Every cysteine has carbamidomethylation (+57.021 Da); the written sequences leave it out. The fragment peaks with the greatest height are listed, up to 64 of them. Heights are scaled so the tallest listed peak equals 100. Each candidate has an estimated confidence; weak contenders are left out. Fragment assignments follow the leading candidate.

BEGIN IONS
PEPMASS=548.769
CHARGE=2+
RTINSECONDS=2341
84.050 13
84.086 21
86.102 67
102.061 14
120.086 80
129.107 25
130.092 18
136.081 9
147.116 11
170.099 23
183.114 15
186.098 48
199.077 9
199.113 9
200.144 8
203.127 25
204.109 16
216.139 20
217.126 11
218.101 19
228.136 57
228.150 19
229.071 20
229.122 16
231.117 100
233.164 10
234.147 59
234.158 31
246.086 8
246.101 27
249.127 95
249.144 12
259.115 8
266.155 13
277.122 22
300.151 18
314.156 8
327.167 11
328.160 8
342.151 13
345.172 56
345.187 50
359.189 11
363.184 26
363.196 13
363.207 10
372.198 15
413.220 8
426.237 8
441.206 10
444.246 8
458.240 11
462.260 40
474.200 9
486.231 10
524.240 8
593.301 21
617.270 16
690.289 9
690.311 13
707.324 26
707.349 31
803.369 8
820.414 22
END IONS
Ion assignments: 130.092 y1-NH3+, 147.116 y1+, 216.139 y2-H2O+, 217.126 y2-NH3+, 234.147 y2+, 249.127 a2+, 259.115 b2-H2O+, 277.122 b2+, 345.172 y3-H2O+, 363.184 y3+, 372.198 b3-H2O+, 444.246 y4-H2O+, 458.240 internal LNMV, 462.260 y4+, 474.200 internal NMVE, 486.231 b4-H2O+, 593.301 y5+, 617.270 b5-H2O+, 690.311 y6-NH3+, 707.349 y6+, 820.414 y7+
First choice: EFLNMVESK
Probability correct: 0.99
Other candidates: n/a
PTMs: none
Formula: C48H77N11O16S
Calculated monoisotopic mass: 1095.5270 Da
Intensity explained: 36%
Bond coverage: 7 of 8
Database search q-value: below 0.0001
Species: Helicobacter pylori
Precursor neutral mass: 1095.523 Da
Stretches of unproven order: E1-F2

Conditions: Sample conditions: organism: Helicobacter pylori. Digestion was done with trypsin.